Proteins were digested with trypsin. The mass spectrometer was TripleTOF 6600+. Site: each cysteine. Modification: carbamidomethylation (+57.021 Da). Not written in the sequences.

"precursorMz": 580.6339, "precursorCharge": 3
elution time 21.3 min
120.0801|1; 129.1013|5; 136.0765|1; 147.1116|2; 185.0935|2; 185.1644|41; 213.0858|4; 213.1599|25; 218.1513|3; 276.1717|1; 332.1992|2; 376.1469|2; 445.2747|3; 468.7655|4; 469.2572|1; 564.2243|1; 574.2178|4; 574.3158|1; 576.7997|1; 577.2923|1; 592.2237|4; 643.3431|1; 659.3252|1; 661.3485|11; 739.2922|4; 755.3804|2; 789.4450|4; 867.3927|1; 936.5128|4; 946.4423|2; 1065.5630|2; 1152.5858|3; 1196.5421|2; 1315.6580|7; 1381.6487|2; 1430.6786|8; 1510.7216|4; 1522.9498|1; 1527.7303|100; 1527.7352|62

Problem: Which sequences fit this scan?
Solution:
  LVPDYSEFKSEINAK	0.99

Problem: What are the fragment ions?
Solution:
120.0801: imm. F
129.1013: y1-H2O
136.0765: imm. Y
147.1116: y1
185.0935: PD-CO internal
185.1644: a2
213.0858: PD internal
213.1599: b2
218.1513: y2
276.1717: FK internal
332.1992: y3
376.1469: PDY internal
445.2747: y4
468.7655: y8(2+)
574.3158: y5
576.7997: y10(2+)
592.2237: PDYSE internal
643.3431: y6-H2O
661.3485: y6
739.2922: PDYSEF internal
789.4450: y7
936.5128: y8
1065.5630: y9
1152.5858: y10
1315.6580: y11
1430.6786: y12
1510.7216: y13-NH3
1527.7303: y13